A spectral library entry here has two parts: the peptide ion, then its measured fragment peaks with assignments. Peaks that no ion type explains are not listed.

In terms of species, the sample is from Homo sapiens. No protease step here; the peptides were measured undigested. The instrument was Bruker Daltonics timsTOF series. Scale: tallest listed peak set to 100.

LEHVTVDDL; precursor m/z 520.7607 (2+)
380.187 [47] b3
479.257 [61] b4
562.291 [21] b5-H2O
580.305 [60] b5
661.367 [19] b6-H2O
679.378 [10] b6
776.387 [10] b7-H2O
794.399 [42] b7
891.409 [12] b8-H2O
909.421 [100] b8
927.407 [14] y8
Conf.: 99%

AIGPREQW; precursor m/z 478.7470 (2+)
311.179 [1] internal GPR
358.175 [2] y5 2+
440.215 [3] internal GPRE
596.349 [3] a6
601.271 [1] y4-NH3
618.287 [1] y4
624.341 [2] b6
697.324 [1] y5-H2O
698.319 [5] y5-NH3
715.344 [15] y5
724.406 [7] a7
752.401 [13] b7
754.366 [3] y6-H2O
755.341 [16] y6-NH3
772.369 [100] y6
885.441 [3] y7
Conf.: 99%

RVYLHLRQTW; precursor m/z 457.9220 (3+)
306.140 [4] y2
419.237 [24] b3
452.249 [3] precursor-NH3 3+
469.777 [10] b7 2+
504.325 [63] a4
515.302 [6] b4-NH3
532.319 [47] b4
533.811 [11] b8 2+
584.334 [15] b9 2+
590.301 [32] y4
641.384 [4] a5
669.377 [27] b5
685.372 [5] y5-H2O
703.384 [100] y5
823.415 [4] y6-NH3
840.443 [34] y6
921.534 [11] b7-NH3
1049.591 [11] b8-NH3
1139.672 [55] a9
1150.638 [16] b9-NH3
1167.660 [7] b9
1168.655 [7] b9 13C
1371.753 [74] precursor
Conf.: 99%